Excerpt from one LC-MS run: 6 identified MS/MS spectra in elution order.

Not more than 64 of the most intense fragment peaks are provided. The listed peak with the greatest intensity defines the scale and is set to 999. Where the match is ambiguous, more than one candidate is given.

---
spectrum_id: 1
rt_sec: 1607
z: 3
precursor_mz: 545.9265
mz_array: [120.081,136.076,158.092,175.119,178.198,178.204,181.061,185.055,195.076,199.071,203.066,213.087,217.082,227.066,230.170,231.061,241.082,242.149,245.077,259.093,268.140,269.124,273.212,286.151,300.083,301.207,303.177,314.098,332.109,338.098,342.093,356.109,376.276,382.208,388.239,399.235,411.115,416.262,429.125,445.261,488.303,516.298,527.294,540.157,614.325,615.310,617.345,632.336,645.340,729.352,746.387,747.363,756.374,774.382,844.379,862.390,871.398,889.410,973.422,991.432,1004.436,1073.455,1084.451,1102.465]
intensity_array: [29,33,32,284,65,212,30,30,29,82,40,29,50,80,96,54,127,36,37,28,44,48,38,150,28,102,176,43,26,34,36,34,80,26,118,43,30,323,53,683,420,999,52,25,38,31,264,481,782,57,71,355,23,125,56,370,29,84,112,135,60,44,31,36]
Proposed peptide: (tmt)-ASGAEEDDSELQR (99%)
Precursor error: -0.6 ppm | Cleavages seen: 11 of 12 | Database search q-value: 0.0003
Marked peaks: 516.298 b4; 645.340 b5; 445.261 b3; 632.336 y5; 488.303 a4; 862.390 y7; 747.363 y6; 416.262 y3; 175.119 y1; 617.345 a5; 303.177 y2; 286.151 y2-NH3; 991.432 y8; 241.082 int. EE-H2O; 774.382 b6; 388.239 b2; 973.422 y8-H2O; 301.207 b1; 230.170 cleaved tag; 889.410 b7; 199.071 int. SE-H2O; 227.066 int. ED-H2O; 746.387 a6; 1004.436 b8; 729.352 y6-H2O; 844.379 y7-H2O; 231.061 int. DD; 527.294 y4-H2O; 217.082 int. SE; 1073.455 b9-H2O; 314.098 int. DSE-H2O; 399.235 y3-NH3; 203.066 int. DS; 273.212 a1; 614.325 y5-H2O; 245.077 int. ED; 242.149 int. LQ; 1102.465 y9-H2O; 158.092 y1-NH3; 615.310 y5-NH3; 185.055 int. DS-H2O; 871.398 b7-H2O; 259.093 int. EE; 332.109 int. DSE; 756.374 b6-H2O

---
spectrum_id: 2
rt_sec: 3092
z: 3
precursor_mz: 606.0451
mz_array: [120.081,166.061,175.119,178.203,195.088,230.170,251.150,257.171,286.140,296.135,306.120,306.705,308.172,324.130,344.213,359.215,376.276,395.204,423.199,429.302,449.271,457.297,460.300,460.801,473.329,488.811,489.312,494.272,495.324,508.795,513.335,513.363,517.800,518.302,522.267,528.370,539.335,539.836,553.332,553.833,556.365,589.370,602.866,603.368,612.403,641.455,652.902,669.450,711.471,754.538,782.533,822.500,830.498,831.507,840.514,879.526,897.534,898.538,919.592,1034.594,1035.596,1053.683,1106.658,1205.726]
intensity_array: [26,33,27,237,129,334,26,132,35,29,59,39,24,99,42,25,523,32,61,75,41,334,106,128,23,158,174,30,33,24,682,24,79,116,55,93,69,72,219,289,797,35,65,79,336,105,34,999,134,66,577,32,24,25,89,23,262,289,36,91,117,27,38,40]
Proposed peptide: (tmt)-GGLVLIHGEVVHK(tmt) (99%)
Precursor error: -0.1 ppm | Cleavages seen: 11 of 12 | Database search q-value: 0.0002
Marked peaks: 669.450 b5; 556.365 b4; 513.335 y2; 782.533 b6; 376.276 y1; 612.403 y3; 230.170 cleaved tag; 457.297 b3; 553.833 b9^2+ isotope; 898.538 y6 isotope; 897.534 y6; 553.332 b9^2+; 489.312 b8^2+ isotope; 488.811 b8^2+; 711.471 y4; 257.171 y2^2+; 195.088 int. HG; 1035.596 y7 isotope; 460.300 b7^2+; 641.455 a5; 324.130 int. HGE; 528.370 a4; 1034.594 y7; 840.514 y5; 517.800 y7^2+; 603.368 b10^2+ isotope; 429.302 a3; 754.538 a6; 602.866 b10^2+; 423.199 int. HGEV; 306.120 int. HGE-H2O; 344.213 b2; 449.271 y6^2+; 306.705 y3^2+; 919.592 b7; 286.140 int. GEV; 495.324 y2-H2O; 822.500 y5-H2O; 251.150 int. IH; 508.795 y7-H2O^2+; 308.172 int. IHG; 879.526 y6-H2O

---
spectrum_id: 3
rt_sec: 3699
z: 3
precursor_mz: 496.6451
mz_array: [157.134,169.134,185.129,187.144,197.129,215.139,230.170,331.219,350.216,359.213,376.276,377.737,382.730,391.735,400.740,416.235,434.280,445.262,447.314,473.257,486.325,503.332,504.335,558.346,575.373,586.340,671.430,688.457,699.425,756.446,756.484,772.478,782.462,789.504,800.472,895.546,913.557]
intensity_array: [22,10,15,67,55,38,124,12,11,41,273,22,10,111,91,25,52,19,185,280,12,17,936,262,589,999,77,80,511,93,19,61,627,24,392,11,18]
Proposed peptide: (tmt)-EGGLLTLAGAK(tmt) (99%)
Precursor error: +0.7 ppm | Cleavages seen: 10 of 10 | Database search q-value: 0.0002
Marked peaks: 586.340 b4; 504.335 y3; 782.462 b6-H2O; 575.373 y4; 699.425 b5; 800.472 b6; 473.257 b3; 376.276 y1; 558.346 y4-NH3; 447.314 y2; 230.170 cleaved tag; 688.457 y5; 671.430 y5-NH3; 187.144 int. LT-CO; 772.478 y6-NH3; 197.129 int. LT-H2O; 359.213 b1; 215.139 int. LT; 416.235 b2; 789.504 y6; 157.134 int. LA-CO; 445.262 a3; 913.557 b7; 185.129 int. LA; 486.325 y3-H2O; 331.219 a1; 895.546 b7-H2O

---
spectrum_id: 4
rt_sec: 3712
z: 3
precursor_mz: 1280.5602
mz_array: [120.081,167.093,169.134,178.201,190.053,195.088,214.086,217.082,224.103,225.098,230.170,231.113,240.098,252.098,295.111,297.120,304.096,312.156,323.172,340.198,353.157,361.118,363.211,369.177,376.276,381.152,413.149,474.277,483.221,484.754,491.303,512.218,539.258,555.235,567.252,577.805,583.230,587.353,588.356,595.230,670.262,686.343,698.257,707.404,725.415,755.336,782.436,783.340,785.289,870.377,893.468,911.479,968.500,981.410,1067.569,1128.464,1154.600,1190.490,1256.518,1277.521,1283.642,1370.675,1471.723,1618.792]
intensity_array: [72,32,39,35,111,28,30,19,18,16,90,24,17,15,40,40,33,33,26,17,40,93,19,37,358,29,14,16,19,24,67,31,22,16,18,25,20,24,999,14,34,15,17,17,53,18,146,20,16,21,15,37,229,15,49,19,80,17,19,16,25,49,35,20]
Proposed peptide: (ac)-M(ox)NGPVDGLC(cam)DHSLSEEGAFM(ox)FTSESVGEGHPDK(tmt) (99%)
Precursor error: -0.3 ppm | Cleavages seen: 16 of 32 | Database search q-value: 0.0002
Marked peaks: 588.356 y3; 376.276 y1; 968.500 y7; 782.436 y5; 190.053 b1; 361.118 b3; 230.170 cleaved tag; 1154.600 y9; 120.081 immonium F; 491.303 y2; 725.415 y4; 1067.569 y8; 1370.675 y11; 297.120 b3-CH4SO; 295.111 int. FM(ox); 369.177 int. GPVD; 911.479 y6; 1471.723 y12; 304.096 b2; 312.156 int. PVD; 167.093 int. GH-CO; 381.152 int. GEGH; 195.088 int. GH; 1283.642 y10; 577.805 y9^2+; 484.754 y7^2+; 1618.792 y13; 217.082 int. SE; 363.211 y4^2+; 707.404 y4-H2O; 240.098 b2-CH4SO; 1190.490 b11-CH4SO; 474.277 y2-NH3; 225.098 int. HS; 1277.521 b12-CH4SO; 893.468 y6-H2O

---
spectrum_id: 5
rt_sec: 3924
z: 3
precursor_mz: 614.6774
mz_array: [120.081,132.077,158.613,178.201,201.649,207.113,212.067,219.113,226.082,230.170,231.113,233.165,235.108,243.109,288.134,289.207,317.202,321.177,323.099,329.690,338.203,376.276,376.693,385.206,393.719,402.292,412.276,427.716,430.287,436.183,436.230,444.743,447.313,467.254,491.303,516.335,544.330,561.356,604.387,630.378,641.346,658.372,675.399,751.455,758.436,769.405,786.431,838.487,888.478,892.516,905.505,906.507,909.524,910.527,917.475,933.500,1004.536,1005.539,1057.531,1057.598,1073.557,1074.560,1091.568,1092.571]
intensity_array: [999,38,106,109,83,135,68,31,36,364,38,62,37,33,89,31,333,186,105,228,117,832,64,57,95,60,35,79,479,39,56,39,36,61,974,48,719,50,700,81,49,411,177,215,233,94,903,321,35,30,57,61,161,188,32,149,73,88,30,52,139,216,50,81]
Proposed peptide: (tmt)-SLNNQFASFIDK(tmt) (99%)
Precursor error: +0.8 ppm | Cleavages seen: 11 of 11 | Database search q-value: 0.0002
Marked peaks: 120.081 immonium F; 491.303 y2; 786.431 b5; 376.276 y1; 544.330 b3; 604.387 y3; 430.287 b2; 658.372 b4; 230.170 cleaved tag; 317.202 b1; 838.487 y5; 758.436 a5; 751.455 y4; 909.524 y6; 933.500 b6; 1073.557 b8-H2O; 207.113 int. SF-CO; 769.405 b5-NH3; 1005.539 b7 isotope; 630.378 a4; 1004.536 b7; 906.507 a6 isotope; 402.292 a2; 905.505 a6; 1091.568 b8; 641.346 b4-NH3; 516.335 a3; 235.108 int. SF; 412.276 b2-H2O; 243.109 int. NQ; 219.113 int. FA; 289.207 a1

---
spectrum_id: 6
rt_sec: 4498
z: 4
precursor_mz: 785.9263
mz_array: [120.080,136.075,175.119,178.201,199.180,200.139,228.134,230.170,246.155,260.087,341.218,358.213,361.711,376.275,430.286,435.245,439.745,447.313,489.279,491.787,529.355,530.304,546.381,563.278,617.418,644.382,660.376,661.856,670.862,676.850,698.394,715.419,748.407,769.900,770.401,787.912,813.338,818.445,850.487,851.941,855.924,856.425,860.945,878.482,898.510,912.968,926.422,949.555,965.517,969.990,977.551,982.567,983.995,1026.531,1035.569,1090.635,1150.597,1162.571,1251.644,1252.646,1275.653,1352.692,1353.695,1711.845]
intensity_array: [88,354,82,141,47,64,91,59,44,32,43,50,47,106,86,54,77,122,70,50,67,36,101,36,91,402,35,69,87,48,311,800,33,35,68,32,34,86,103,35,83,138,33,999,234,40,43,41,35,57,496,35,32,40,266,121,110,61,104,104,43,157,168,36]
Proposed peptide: (tmt)-SIVDAYVLLNLGDSVTTDHISPAGNIAR (99%)
Precursor error: +1.4 ppm | Cleavages seen: 18 of 27 | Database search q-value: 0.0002
Marked peaks: 878.482 b6; 715.419 b5; 977.551 b7; 644.382 b4; 136.075 immonium Y; 698.394 y7; 1035.569 y10; 898.510 y9; 1353.695 y13 isotope; 1352.692 y13; 856.425 y17^2+ isotope; 1090.635 b8; 1150.597 y11; 1252.646 y12 isotope; 1251.644 y12; 850.487 a6; 228.134 int. LN; 430.286 b2; 855.924 y17^2+; 175.119 y1; 529.355 b3; 200.139 int. LN-CO; 230.170 cleaved tag; 676.850 y13^2+; 246.155 y2; 341.218 int. LLN; 949.555 a7; 530.304 y5; 769.900 y15^2+; 260.087 int. GDS

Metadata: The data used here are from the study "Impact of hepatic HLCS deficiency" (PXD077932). The sample material stems from Mus musculus. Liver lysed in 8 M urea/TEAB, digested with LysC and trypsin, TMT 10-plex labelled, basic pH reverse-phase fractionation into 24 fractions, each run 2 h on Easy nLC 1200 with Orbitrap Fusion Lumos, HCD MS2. Recorded for this sample: run type: fraction series; material: liver; genotype: Hlcs floxed; time: 24 h fasted; tmt mix: eGFP-injected control and iCre-injected Hlcs liver knockout; fraction: 10. Protein digestion was performed with trypsin. The measurements used Orbitrap Fusion Lumos as the mass spectrometer and HCD for fragmentation.